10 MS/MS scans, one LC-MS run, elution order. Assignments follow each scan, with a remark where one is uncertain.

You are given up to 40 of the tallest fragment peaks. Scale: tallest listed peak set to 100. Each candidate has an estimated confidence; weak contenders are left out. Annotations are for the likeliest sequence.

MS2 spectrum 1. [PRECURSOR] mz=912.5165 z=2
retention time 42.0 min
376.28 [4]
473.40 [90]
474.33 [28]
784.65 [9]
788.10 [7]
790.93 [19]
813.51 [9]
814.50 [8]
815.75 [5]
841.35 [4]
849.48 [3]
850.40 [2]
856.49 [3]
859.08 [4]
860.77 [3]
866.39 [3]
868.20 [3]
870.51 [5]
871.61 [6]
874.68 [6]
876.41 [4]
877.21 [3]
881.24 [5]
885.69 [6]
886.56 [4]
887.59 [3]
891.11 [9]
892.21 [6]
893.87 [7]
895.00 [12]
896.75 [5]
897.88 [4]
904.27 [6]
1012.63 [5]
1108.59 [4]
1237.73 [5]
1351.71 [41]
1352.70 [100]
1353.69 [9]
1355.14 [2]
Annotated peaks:
mz,ion
376.28,y1
473.40,y2
474.33,y2 13C
790.93,y11²⁺
813.51,b5 or y6
1108.59,b8
1351.71,b11
Suggested sequence: [Acetyl]-TTPNK[TMT6plex]TPPGADPK[TMT6plex], confident, 99%
Mass error: -0.6 ppm | From protein: Anaphase-promoting complex subunit 10 (ANAPC10, Q9UM13) | Taxon: Homo sapiens | Stretches of unproven order: T1-T2, P3-P8, G9-D11

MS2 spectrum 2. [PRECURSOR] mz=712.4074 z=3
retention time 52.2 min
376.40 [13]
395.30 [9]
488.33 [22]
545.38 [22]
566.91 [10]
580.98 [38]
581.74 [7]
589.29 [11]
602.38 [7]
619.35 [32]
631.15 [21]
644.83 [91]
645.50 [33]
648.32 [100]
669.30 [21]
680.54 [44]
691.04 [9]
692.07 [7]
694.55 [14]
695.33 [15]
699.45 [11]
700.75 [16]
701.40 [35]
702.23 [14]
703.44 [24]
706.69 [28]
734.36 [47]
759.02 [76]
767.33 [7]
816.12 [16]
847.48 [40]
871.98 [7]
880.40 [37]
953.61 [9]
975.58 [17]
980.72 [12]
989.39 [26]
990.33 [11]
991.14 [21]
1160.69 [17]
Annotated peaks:
mz,ion
376.40,y1
395.30,b3²⁺
545.38,b6²⁺
580.98,y8²⁺ or b7²⁺
602.38,y3-NH3
619.35,y3
644.83,b8²⁺
701.40,b9²⁺
706.69,precursor-H2O³⁺
734.36,y4
759.02,b10²⁺
816.12,b11²⁺
847.48,y5
880.40,b12²⁺
975.58,y6 or b5
1160.69,b7 or y8
Suggested sequence: [TMT6plex]-K[TMT6plex]AMVSNAQLDNEK[TMT6plex], confident, 99%
Mass error: -1.0 ppm | Stretches of unproven order: K1-M3, V4-N6, A7-Q8

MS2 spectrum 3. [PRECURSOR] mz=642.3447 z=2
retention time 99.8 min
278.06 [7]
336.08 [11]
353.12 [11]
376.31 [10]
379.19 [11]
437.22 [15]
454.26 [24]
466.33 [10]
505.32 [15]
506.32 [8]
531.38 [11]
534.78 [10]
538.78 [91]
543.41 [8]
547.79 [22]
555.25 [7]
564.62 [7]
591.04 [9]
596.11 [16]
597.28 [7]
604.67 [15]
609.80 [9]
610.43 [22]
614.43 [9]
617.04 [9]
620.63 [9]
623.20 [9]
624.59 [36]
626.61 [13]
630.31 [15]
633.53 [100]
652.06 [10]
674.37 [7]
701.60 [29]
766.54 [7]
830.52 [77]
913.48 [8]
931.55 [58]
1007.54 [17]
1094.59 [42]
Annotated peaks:
mz,ion
336.08,y3-NH3
353.12,y3
437.22,y4-NH3
454.26,y4
531.38,b3
633.53,precursor-H2O²⁺
830.52,b5
913.48,b6-H2O
931.55,b6
1094.59,b7
Suggested sequence: [TMT6plex]-TVTLWTYNG, confident, 99%
Mass error: -0.9 ppm | From protein: WD repeat-containing protein 47 (WDR47, O94967) | Taxon: Homo sapiens | Stretches of unproven order: T1-T3, L4-W5, N8-G9

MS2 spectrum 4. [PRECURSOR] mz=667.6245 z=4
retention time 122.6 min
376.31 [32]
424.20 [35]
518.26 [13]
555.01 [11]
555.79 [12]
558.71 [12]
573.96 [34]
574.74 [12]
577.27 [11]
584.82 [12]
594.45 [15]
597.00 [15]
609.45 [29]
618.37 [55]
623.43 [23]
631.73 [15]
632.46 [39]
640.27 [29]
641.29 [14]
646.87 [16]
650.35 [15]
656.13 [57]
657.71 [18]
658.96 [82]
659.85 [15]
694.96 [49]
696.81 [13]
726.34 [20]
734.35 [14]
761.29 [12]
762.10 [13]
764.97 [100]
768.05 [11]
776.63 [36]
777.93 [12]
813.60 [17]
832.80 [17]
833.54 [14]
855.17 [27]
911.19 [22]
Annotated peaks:
mz,ion
376.31,y1
424.20,y3²⁺
518.26,y8³⁺
558.71,b8²⁺
573.96,y5²⁺
618.37,y11³⁺
640.27,b9²⁺
694.96,y13³⁺ or y7²⁺
696.81,b10²⁺
761.29,b11²⁺
776.63,y8²⁺
911.19,b13²⁺
Suggested sequence: [TMT6plex]-QEVDNGMLYLEWINK[TMT6plex]K[TMT6plex], confident, 99%
Mass error: -0.8 ppm | From protein: Apoptotic protease-activating factor 1 (APAF1, O14727) | Taxon: Homo sapiens | Stretches of unproven order: Q1-N5, G6-L8, W12-I13, N14-K15

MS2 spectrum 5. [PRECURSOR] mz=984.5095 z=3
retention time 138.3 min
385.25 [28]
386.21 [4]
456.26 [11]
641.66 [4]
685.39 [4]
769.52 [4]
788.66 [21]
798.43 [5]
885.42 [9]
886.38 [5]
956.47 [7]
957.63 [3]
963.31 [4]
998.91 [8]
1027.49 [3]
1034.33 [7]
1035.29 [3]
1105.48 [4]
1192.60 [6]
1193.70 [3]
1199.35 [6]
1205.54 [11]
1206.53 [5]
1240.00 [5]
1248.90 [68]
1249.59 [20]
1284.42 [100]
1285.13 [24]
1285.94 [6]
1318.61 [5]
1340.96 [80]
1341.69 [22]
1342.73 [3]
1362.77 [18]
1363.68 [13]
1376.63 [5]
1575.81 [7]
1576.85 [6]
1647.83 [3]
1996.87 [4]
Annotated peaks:
mz,ion
385.25,y3
386.21,y3 13C
456.26,y4
769.52,b5
788.66,b12²⁺
798.43,y7
885.42,y8
886.38,y8 13C
956.47,y9
957.63,y9 13C
1027.49,y10
1192.60,b8
1193.70,b8 13C
1199.35,b20²⁺
1205.54,y22²⁺
1248.90,b21²⁺
1249.59,b9
1284.42,b22²⁺
1340.96,b23²⁺
1362.77,b10
1363.68,b10 13C
1376.63,y13
1575.81,b12
1576.85,b12 13C
Suggested sequence: [TMT6plex]-QALVQYMEGLNVADYAASDQVALPR, confident, 99%
Mass error: +0.2 ppm | From protein: Zinc finger CCCH domain-containing protein 7B (ZC3H7B, Q9UGR2) | Taxon: Homo sapiens | Stretches of unproven order: Q1-L3, V4-Q5, Y6-E8, N11-V12, A13-Y15, D19-Q20, P24-R25

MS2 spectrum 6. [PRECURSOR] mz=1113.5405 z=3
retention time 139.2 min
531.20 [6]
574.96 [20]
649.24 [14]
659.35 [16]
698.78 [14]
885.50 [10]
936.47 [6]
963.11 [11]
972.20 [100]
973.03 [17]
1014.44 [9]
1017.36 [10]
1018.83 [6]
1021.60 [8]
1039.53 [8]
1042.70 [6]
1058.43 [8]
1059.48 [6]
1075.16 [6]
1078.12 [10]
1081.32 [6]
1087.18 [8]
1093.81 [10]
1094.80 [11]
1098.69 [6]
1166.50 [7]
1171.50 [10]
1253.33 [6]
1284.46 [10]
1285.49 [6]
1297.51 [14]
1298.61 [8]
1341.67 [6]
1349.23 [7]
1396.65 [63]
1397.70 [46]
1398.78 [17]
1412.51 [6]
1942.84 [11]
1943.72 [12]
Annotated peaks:
mz,ion
531.20,y4
649.24,b9²⁺
659.35,y5
698.78,b10²⁺
885.50,y7
936.47,b6
963.11,y17-H2O²⁺
972.20,y17²⁺
1014.44,y8
1021.60,y18²⁺
1078.12,y19-H2O²⁺
1087.18,y19²⁺
1166.50,b8
1284.46,b21²⁺
1297.51,b9
1298.61,b9 13C
1396.65,b10 or y24²⁺
1942.84,y17
1943.72,y17 13C
Suggested sequence: [TMT6plex]-VMSEM[Oxidation]LTEMVPGQEDSSDLELLQELNR, possible, 45%; [TMT6plex]-VM[Oxidation]SEMLTEMVPGQEDSSDLELLQELNR, possible, 40%
The doubt is over which residue is modified.
From protein: TOM1-like protein 2 (TOM1L2, Q6ZVM7) | Taxon: Homo sapiens

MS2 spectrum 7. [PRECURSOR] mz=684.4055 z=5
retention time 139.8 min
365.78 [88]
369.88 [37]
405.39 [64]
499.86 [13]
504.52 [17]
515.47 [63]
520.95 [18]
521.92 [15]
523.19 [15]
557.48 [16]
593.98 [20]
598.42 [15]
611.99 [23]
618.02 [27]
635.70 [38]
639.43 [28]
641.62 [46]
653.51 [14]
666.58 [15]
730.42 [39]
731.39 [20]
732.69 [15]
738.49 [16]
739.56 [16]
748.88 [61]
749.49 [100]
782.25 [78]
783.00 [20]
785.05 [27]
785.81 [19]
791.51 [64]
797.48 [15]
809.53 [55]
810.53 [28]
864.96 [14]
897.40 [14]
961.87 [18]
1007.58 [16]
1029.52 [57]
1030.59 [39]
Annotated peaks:
mz,ion
365.78,y4²⁺
515.47,y7²⁺
639.43,b5
666.58,b12²⁺
730.42,y4
731.39,y4 13C
738.49,b6
748.88,y12²⁺
791.51,b7-H2O
809.53,b7
810.53,b7 13C
961.87,b18²⁺
1007.58,b9
1029.52,y7
1030.59,y7 13C
Suggested sequence: [TMT6plex]-APAVAVAPTPVQPPIIVAPVATVPAMPQEK[TMT6plex], possible, 60%; none of these, possible, 40%

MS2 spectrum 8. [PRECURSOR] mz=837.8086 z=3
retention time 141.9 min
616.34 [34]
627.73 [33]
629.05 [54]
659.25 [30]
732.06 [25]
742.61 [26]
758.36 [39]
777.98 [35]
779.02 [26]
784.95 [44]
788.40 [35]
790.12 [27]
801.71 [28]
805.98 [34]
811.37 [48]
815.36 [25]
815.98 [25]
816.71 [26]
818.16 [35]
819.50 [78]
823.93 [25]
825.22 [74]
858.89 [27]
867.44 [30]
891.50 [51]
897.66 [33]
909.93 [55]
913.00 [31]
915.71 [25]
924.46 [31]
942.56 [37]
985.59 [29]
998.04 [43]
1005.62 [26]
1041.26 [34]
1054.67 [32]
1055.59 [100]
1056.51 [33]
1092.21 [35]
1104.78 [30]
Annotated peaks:
mz,ion
616.34,y11²⁺
758.36,y6
942.56,b6
998.04,b17²⁺
1055.59,b7
1056.51,b7 13C
1104.78,b19²⁺
Suggested sequence: [TMT6plex]-ELQTQILPGAVGFVAQLNVER, possible, 60%; none of these, possible, 40%

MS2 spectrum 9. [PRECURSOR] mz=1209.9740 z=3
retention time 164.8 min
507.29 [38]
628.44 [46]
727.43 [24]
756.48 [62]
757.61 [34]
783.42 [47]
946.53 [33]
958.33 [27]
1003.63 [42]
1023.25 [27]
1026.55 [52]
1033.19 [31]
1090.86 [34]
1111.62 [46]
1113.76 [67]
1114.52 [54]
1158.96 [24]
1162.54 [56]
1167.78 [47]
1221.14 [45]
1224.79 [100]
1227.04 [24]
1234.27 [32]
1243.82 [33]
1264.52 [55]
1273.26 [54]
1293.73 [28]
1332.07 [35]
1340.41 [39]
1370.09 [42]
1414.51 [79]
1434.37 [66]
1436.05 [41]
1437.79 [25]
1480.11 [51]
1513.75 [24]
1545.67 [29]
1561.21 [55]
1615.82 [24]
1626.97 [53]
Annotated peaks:
mz,ion
507.29,y2
628.44,b4
756.48,b5
757.61,b5 13C
783.42,y4
946.53,y5
1026.55,b18²⁺
1111.62,b20²⁺
1158.96,b21-H2O²⁺
1162.54,y7
1224.79,b22-H2O²⁺
1293.73,y8
1332.07,y22²⁺
1561.21,b27²⁺
1626.97,b28²⁺
Suggested sequence: [TMT6plex]-DALVQPLTSQGVDGVQDVVALMDTYYLMK[TMT6plex], probable, 90%
Mass error: +0.6 ppm | From protein: Replication factor C subunit 1 (RFC1, P35251) | Taxon: Homo sapiens | Stretches of unproven order: D1-V4, P6-L7, T8-V18, V19-A20, D23-T24, Y26-L27

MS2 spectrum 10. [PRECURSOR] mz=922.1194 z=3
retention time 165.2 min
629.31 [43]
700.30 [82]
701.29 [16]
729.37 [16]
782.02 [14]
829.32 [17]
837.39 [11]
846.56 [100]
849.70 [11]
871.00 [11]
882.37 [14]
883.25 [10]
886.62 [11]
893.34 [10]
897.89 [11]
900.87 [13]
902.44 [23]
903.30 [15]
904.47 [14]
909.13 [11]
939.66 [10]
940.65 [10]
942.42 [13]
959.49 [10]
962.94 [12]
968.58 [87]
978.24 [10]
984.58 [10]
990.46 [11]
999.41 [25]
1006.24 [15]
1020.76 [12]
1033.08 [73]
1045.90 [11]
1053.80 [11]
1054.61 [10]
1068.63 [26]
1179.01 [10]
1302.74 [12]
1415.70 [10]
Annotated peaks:
mz,ion
629.31,y5
700.30,y6
701.29,y6 13C
729.37,b5
782.02,b12²⁺
829.32,y7
837.39,b13-H2O²⁺
846.56,b13²⁺
939.66,b7
942.42,y8
959.49,b15-H2O²⁺
968.58,b15²⁺
1033.08,b16²⁺
1068.63,b17²⁺
1302.74,b10
1415.70,b11
Suggested sequence: [TMT6plex]-LIGDTPIDTFLM[Oxidation]EMLEAPHQM[Oxidation]T, probable, 90%
Mass error: -0.3 ppm | From protein: Retinoic acid receptor RXR-alpha (RXRA, P19793) | Taxon: Homo sapiens | Stretches of unproven order: L1-T5, P6-I7, D8-F10, P18-T22

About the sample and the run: Sample species: Homo sapiens. The proteins were cleaved with trypsin. Setup: Orbitrap Fusion Lumos, CID. Expect fragment mass errors of up to 0.5 m/z.